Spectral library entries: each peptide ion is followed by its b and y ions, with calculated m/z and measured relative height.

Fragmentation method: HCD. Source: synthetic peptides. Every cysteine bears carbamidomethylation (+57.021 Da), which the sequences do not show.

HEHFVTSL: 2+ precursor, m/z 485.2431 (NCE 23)
1) 110.071, 39 = immonium H
2) 132.102, 240 = y1
3) 219.134, 999 = y2
4) 267.109, 52 = b2
5) 276.122, 140 = b4(2+)
6) 320.182, 550 = y3
7) 325.656, 418 = b5(2+)
8) 376.180, 881 = b6(2+)
9) 404.168, 133 = b3
10) 419.250, 45 = y4
11) 419.696, 684 = b7(2+)
12) 551.236, 347 = b4
13) 566.318, 24 = y5
14) 650.305, 929 = b5
15) 703.377, 17 = y6
16) 751.352, 400 = b6
17) 832.420, 17 = y7
18) 838.384, 121 = b7

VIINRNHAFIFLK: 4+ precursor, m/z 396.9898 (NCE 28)
1) 147.113, 504 = y1
2) 213.160, 120 = b2
3) 260.197, 247 = y2
4) 334.213, 19 = y5(2+)
5) 407.265, 316 = y3
6) 420.572, 47 = y10(3+)
7) 424.248, 167 = b7(2+)
8) 438.261, 65 = y7(2+)
9) 458.266, 999 = y11(3+)
10) 459.767, 198 = b8(2+)
11) 495.961, 901 = y12(3+)
12) 520.349, 244 = y4
13) 533.301, 205 = b9(2+)
14) 573.333, 51 = y9(2+)
15) 589.843, 63 = b10(2+)
16) 630.354, 564 = y10(2+)
17) 667.418, 429 = y5
18) 686.896, 365 = y11(2+)
19) 710.431, 42 = b6
20) 738.455, 211 = y6

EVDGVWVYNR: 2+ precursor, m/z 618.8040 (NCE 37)
1) 175.119, 341 = y1
2) 229.118, 98 = b2
3) 289.162, 87 = y2
4) 401.167, 61 = b4
5) 452.225, 307 = y3
6) 551.294, 331 = y4
7) 737.373, 999 = y5
8) 836.441, 59 = y6
9) 893.463, 286 = y7
10) 1008.490, 397 = y8

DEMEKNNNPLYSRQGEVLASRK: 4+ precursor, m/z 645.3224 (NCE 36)
1) 147.113, 34 = y1
2) 231.145, 14 = y4(2+)
3) 245.077, 444 = b2
4) 287.687, 40 = y5(2+)
5) 303.214, 6 = y2
6) 337.221, 11 = y6(2+)
7) 376.117, 49 = b3
8) 390.246, 54 = y3
9) 431.174, 25 = b7(2+)
10) 461.283, 183 = y4
11) 488.195, 89 = b8(2+)
12) 494.283, 6 = y9(2+)
13) 502.951, 5 = y13(3+)
14) 505.160, 41 = b4
15) 535.302, 129 = y14(3+)
16) 536.722, 15 = b9(2+)
17) 572.333, 26 = y10(2+)
18) 574.367, 139 = y5
19) 615.849, 245 = y11(2+)
20) 649.345, 15 = y17(3+)
21) 673.436, 65 = y6
22) 692.043, 56 = y18(3+)
23) 697.381, 999 = y12(2+)
24) 735.057, 25 = y19(3+)
25) 747.298, 39 = b6
26) 753.923, 323 = y13(2+)
27) 778.738, 49 = y20(3+)
28) 802.449, 839 = y14(2+)
29) 859.471, 65 = y15(2+)
30) 861.341, 84 = b7
31) 916.492, 30 = y16(2+)
32) 953.423, 17 = b16(2+)
33) 973.514, 48 = y17(2+)
34) 975.384, 96 = b8
35) 987.558, 17 = y9
36) 1002.958, 7 = b17(2+)
37) 1037.561, 14 = y18(2+)

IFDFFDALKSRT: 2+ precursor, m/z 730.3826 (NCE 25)
1) 120.066, 9 = y1
2) 261.160, 368 = b2
3) 276.167, 58 = y2
4) 363.199, 365 = y3
5) 376.187, 613 = b3
6) 395.725, 13 = y7(2+)
7) 469.259, 65 = y8(2+)
8) 491.294, 356 = y4
9) 523.255, 161 = b4
10) 542.793, 599 = y9(2+)
11) 600.306, 889 = y10(2+)
12) 604.378, 196 = y5
13) 670.324, 87 = b5
14) 670.854, 453 = b11(2+)
15) 673.841, 999 = y11(2+)
16) 675.415, 390 = y6
17) 785.350, 132 = b6
18) 790.442, 506 = y7
19) 856.388, 84 = b7
20) 937.510, 427 = y8
21) 969.472, 71 = b8
22) 1084.579, 155 = y9
23) 1097.567, 18 = b9
24) 1184.599, 19 = b10
25) 1199.605, 473 = y10
26) 1346.674, 58 = y11

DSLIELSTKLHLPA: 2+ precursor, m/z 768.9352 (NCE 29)
1) 187.108, 999 = y2
2) 203.066, 37 = b2
3) 300.192, 122 = y3
4) 316.150, 231 = b3
5) 429.234, 119 = b4
6) 437.251, 31 = y4
7) 490.300, 13 = y9(2+)
8) 494.271, 7 = b9(2+)
9) 550.335, 13 = y5
10) 554.822, 24 = y10(2+)
11) 558.277, 124 = b5
12) 611.364, 55 = y11(2+)
13) 619.343, 477 = b11(2+)
14) 667.906, 22 = y12(2+)
15) 671.361, 41 = b6
16) 675.885, 271 = b12(2+)
17) 678.430, 18 = y6
18) 711.422, 13 = y13(2+)
19) 724.411, 15 = b13(2+)
20) 758.393, 14 = b7
21) 779.477, 36 = y7
22) 859.441, 8 = b8
23) 866.509, 112 = y8
24) 979.594, 86 = y9
25) 987.536, 15 = b9
26) 1100.620, 118 = b10
27) 1108.636, 143 = y10
28) 1221.720, 33 = y11
29) 1237.679, 85 = b11
30) 1350.763, 204 = b12

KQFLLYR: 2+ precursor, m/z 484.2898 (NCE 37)
1) 175.119, 318 = y1
2) 257.161, 64 = b2
3) 338.182, 147 = y2
4) 404.229, 19 = b3
5) 451.266, 185 = y3
6) 517.313, 5 = b4
7) 564.350, 317 = y4
8) 711.419, 999 = y5
9) 839.477, 726 = y6

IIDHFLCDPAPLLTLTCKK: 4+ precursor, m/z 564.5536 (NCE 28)
1) 147.113, 55 = y1
2) 227.175, 123 = b2
3) 358.551, 65 = y9(3+)
4) 375.713, 54 = y6(2+)
5) 414.581, 157 = y11(3+)
6) 435.238, 39 = y3
7) 450.226, 48 = b7(2+)
8) 479.261, 54 = b4
9) 488.797, 26 = y8(2+)
10) 506.267, 36 = y13(3+)
11) 507.739, 197 = b8(2+)
12) 536.286, 141 = y4
13) 537.323, 999 = y9(2+)
14) 556.266, 89 = b9(2+)
15) 572.842, 134 = y10(2+)
16) 591.784, 63 = b10(2+)
17) 621.368, 867 = y11(2+)
18) 626.330, 166 = b5
19) 638.671, 38 = y16(3+)
20) 640.311, 89 = b11(2+)
21) 649.370, 142 = y5
22) 677.013, 286 = y17(3+)
23) 678.881, 176 = y12(2+)
24) 714.708, 261 = y18(3+)
25) 739.414, 210 = b6
26) 750.418, 327 = y6
27) 758.897, 142 = y13(2+)
28) 863.502, 198 = y7
29) 888.973, 54 = y15(2+)
30) 899.444, 46 = b7
31) 976.586, 42 = y8
32) 1014.471, 201 = b8
33) 1073.639, 237 = y9
34) 1182.561, 58 = b10

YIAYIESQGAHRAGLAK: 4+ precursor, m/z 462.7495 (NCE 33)
1) 147.113, 339 = y1
2) 218.150, 260 = y2
3) 277.155, 668 = b2
4) 294.175, 23 = y9(3+)
5) 348.192, 620 = b3
6) 376.730, 117 = y7(2+)
7) 388.255, 63 = y4
8) 412.248, 61 = y8(2+)
9) 440.759, 514 = y9(2+)
10) 459.293, 102 = y5
11) 504.789, 108 = y10(2+)
12) 511.255, 143 = b4
13) 548.305, 898 = y11(2+)
14) 612.826, 999 = y12(2+)
15) 615.394, 166 = y6
16) 624.339, 92 = b5
17) 669.368, 772 = y13(2+)
18) 750.900, 149 = y14(2+)
19) 752.453, 305 = y7
20) 786.418, 56 = y15(2+)
21) 823.490, 106 = y8
22) 880.511, 414 = y9
23) 1008.570, 58 = y10
24) 1095.602, 140 = y11
25) 1224.644, 22 = y12

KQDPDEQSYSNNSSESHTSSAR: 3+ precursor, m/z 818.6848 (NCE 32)
1) 175.119, 433 = y1
2) 257.161, 301 = b2
3) 372.188, 999 = b3
4) 420.220, 412 = y4
5) 521.268, 937 = y5
6) 638.779, 250 = y12(2+)
7) 658.327, 365 = y6
8) 713.310, 358 = b6
9) 745.359, 807 = y7
10) 807.343, 351 = y15(2+)
11) 874.401, 426 = y8
12) 961.433, 886 = y9
13) 1041.933, 377 = y19(2+)
14) 1048.465, 651 = y10
15) 1162.508, 567 = y11
16) 1276.551, 313 = y12
17) 1292.539, 263 = b11
18) 1363.583, 321 = y13